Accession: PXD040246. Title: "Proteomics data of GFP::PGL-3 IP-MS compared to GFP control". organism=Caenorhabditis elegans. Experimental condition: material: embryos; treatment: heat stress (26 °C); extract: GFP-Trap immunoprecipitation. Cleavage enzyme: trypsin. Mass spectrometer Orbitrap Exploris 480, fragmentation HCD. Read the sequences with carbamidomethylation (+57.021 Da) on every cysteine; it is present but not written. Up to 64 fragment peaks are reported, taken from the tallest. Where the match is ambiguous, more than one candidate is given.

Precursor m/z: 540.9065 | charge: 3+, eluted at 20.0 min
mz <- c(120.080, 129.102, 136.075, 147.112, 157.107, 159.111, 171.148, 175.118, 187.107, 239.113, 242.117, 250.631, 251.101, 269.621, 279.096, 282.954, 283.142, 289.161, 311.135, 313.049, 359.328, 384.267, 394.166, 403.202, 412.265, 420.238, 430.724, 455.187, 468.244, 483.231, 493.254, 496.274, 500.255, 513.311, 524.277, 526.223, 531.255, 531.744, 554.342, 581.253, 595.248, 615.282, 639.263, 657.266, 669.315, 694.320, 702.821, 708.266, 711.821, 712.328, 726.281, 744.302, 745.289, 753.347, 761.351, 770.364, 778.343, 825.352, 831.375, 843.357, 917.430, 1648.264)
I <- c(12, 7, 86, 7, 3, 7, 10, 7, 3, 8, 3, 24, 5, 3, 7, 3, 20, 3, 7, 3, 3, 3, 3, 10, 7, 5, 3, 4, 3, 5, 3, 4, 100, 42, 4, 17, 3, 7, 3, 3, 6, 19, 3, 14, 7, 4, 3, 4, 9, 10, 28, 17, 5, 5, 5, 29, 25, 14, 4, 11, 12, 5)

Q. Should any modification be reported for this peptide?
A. Modifications to report: none.

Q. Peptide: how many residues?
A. 15 residues in total.

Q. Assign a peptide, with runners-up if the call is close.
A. THSEAMSVYDPNGGR [0.99]

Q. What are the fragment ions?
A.
| m/z | ion |
|---|---|
| 175.118 | y1 +R |
| 289.161 | y3 +GG |
| 403.202 | y4 +N |
| 500.255 | y5 +P |
| 250.631 | y5^2 |
| 615.282 | y6 +D |
| 778.343 | y7 +Y |
| 239.113 | b2 +TH |
| 455.187 | b4 +SE |
| 526.223 | b5 +A |
| 657.266 | b6 +M |
| 744.302 | b7 +S |
| 843.357 | b8 +V |
| 157.107 | y1-H2O |
| 483.231 | y5-NH3 |
| 242.117 | y5-NH3^2 |
| 726.281 | b7-H2O |
| 825.352 | b8-H2O |
| 159.111 | internal SV-CO |
| 187.107 | internal SV |
| 251.101 | internal YD-CO |
| 279.096 | internal YD |
| 136.075 | imm. Y |

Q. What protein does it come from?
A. glutamine synthetase (gln-5, Q9XVU2), residues 286 to 300.

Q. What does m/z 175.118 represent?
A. The peak at m/z 175.118 is y1: the last residue (R), charge 1+.

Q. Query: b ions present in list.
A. b2, b4, b5, b6, b7 and b8.

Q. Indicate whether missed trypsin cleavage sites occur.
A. No.